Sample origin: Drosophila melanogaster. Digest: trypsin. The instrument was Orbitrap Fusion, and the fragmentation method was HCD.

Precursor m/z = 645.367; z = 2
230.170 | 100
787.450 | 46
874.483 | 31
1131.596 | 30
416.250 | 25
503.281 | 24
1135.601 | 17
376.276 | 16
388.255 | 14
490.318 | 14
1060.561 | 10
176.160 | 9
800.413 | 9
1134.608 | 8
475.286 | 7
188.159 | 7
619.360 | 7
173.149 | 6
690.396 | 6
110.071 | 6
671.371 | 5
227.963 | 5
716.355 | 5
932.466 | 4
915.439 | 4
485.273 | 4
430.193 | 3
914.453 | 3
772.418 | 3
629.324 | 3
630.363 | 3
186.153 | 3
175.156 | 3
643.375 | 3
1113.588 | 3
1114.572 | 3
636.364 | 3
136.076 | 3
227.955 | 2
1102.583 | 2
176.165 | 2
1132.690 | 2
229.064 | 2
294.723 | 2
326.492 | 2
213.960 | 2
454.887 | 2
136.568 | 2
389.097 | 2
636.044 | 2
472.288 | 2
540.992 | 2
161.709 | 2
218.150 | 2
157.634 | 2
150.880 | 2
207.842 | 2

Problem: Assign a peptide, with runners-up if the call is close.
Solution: (tmt)-WSPAENK(tmt) (0.99)

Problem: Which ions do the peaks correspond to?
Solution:
whole tag: 230.170
y1: 376.276
a1: 388.255
b1: 416.250
a2: 475.286
b2-H2O: 485.273
y2: 490.318
b2: 503.281
y3: 619.360
prec-H2O++: 636.364
a4: 643.375
b4: 671.371
y4: 690.396
a5: 772.418
y5: 787.450
b5: 800.413
y6: 874.483
b6: 914.453

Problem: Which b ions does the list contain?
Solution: b1, b2, b4, b5 and b6.

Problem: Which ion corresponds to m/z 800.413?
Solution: The peak at m/z 800.413 comes from b5, that is, the first 5 residues (WSPAE), charge 1+.